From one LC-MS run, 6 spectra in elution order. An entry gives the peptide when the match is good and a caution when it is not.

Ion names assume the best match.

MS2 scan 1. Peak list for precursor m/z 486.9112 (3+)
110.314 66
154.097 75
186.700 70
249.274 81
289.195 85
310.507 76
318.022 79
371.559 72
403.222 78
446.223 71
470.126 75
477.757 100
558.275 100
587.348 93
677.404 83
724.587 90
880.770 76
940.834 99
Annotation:
558.28 y9++
Suggested sequence: LTEDTRNPEEVR
Chance of being right: 0.55
Not ruled out: none
Neutral mass: 1457.712 Da

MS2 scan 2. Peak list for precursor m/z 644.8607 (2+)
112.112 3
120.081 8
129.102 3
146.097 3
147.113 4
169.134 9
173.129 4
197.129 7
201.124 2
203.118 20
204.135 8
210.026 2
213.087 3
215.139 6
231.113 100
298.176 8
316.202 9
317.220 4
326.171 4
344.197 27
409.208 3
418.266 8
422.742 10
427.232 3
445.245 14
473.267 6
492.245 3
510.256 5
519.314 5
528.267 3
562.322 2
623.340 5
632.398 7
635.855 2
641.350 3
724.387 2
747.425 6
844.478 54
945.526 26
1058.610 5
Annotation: none
Suggested sequence: unassigned
Neutral mass: 1287.707 Da

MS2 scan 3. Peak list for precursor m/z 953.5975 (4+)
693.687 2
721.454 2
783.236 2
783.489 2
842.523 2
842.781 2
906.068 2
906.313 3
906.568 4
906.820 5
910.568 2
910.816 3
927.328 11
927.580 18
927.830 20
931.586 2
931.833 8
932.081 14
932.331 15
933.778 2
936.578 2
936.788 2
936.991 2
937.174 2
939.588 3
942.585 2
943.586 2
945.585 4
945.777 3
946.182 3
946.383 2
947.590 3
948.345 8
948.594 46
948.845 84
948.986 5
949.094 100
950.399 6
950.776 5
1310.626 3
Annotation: none
Suggested sequence: unknown
Neutral mass: 3810.361 Da

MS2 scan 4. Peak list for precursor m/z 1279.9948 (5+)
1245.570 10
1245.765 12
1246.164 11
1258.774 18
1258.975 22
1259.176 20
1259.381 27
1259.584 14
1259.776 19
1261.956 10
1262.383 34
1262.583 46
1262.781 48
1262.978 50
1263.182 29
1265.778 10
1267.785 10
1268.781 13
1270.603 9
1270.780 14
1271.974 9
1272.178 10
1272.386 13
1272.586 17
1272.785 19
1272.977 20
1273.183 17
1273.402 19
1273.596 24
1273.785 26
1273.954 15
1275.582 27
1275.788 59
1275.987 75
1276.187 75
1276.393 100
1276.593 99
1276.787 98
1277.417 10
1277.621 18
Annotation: none
Suggested sequence: no reliable match
Neutral mass: 6394.938 Da

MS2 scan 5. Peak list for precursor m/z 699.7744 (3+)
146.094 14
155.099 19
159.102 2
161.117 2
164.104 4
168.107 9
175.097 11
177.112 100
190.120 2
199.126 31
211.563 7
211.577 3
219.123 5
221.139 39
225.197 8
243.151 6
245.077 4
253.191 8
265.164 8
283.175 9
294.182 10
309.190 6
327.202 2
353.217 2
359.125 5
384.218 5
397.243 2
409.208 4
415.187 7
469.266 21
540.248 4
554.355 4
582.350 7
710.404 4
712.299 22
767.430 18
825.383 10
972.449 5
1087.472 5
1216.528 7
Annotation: none
Suggested sequence: unidentified
Neutral mass: 2096.301 Da

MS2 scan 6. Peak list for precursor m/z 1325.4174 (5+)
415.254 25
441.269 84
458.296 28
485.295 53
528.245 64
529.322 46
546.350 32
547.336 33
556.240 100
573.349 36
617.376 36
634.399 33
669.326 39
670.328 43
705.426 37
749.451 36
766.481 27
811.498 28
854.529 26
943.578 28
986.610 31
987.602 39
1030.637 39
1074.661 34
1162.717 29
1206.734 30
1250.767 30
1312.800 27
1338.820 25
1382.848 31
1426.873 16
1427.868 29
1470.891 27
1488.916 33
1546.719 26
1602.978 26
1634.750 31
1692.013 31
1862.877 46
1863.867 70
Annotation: none
Suggested sequence: none found
Neutral mass: 6622.051 Da

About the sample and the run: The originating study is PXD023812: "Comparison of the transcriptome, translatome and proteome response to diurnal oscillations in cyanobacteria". Biological source: Synechocystis sp. PCC 6803 substr. GT-I. Sample conditions: strain: PCC 6803 substrain GT-I; material: cells; medium: BG-11; setting: turbidostat photobioreactor, artificial day-night light regime, 7% CO2. Cleaved with trypsin. How were the spectra acquired? On Q Exactive HF, using HCD.